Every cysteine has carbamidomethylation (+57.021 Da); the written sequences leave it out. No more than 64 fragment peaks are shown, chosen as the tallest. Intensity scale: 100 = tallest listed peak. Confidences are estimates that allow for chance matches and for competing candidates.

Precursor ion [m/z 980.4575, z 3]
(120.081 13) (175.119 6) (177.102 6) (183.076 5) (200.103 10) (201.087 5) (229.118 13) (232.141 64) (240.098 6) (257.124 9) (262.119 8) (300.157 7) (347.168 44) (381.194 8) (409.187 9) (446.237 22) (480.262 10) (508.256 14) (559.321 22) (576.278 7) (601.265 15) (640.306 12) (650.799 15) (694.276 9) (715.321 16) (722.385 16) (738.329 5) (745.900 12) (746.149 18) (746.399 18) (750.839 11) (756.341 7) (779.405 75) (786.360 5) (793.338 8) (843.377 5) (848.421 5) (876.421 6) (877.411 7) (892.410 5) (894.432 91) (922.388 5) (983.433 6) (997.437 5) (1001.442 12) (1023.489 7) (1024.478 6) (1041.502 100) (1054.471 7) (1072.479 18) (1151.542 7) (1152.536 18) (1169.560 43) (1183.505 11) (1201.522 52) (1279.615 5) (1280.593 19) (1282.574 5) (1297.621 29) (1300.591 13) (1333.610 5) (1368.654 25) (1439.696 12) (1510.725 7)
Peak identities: 1041.502: y9; 894.432: y8; 779.405: y7; 232.141: y2; 1201.522: b12; 347.168: y3; 1169.560: y10; 1297.621: y11; 1368.654: y12; 446.237: y4; 559.321: y5; 1280.593: y11-NH3; 1072.479: b11; 1152.536: y10-NH3; 722.385: y6; 508.256: b5; 1300.591: b13; 120.081: imm F; 229.118: internal EV; 640.306: y11-H2O²⁺; 1001.442: b10; 1439.696: y13; 1183.505: b12-H2O; 200.103: internal AQ; 480.262: a5; 257.124: internal QQ; 409.187: b4; 381.194: a4; 262.119: b3; 1510.725: y14; 576.278: y10-H2O²⁺; 756.341: b7; 1151.542: y10-H2O; 300.157: internal AEV; 1054.471: b11-H2O; 1023.489: y9-H2O; 877.411: y8-NH3; 876.421: y8-H2O; 177.102: a2; 1024.478: y9-NH3; 175.119: y1; 983.433: b10-H2O; 1279.615: y11-H2O; 183.076: internal AE-H2O; 201.087: internal AE; 1282.574: b13-H2O; 738.329: b7-H2O; 843.377: b8
Assignment: GFGFVTM[Oxidation]SSAAEVEAAAQQFN[Deamidated]GYLVDGR
Confidence: confident
Molecular formula: C129H191N33O44S
Theoretical neutral mass: 2938.3443 Da
Precursor error: +2.2 ppm
Share of listed intensity explained: 85%
Cleavages seen: 23 of 27
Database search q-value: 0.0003
From protein: RNA-binding protein cp29b (KIW84_061957, A0A9D4W3X4)
Position in protein: 125-152
Protein's organism: Pisum sativum
Order not shown by the fragments: G1-G3, T6-M7, S9-A10

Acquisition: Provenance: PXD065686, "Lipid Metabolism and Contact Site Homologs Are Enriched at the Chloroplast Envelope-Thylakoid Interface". Sample source (organism): Lathyrus oleraceus. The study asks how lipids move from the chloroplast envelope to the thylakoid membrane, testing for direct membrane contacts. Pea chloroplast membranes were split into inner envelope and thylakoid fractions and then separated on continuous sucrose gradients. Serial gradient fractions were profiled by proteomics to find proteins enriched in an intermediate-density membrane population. The sample: material: chloroplast membrane fraction; extract: sucrose gradient membrane fraction, in-gel tryptic digest. Peptides were generated by digestion with trypsin. Acquisition instrument: Orbitrap Eclipse.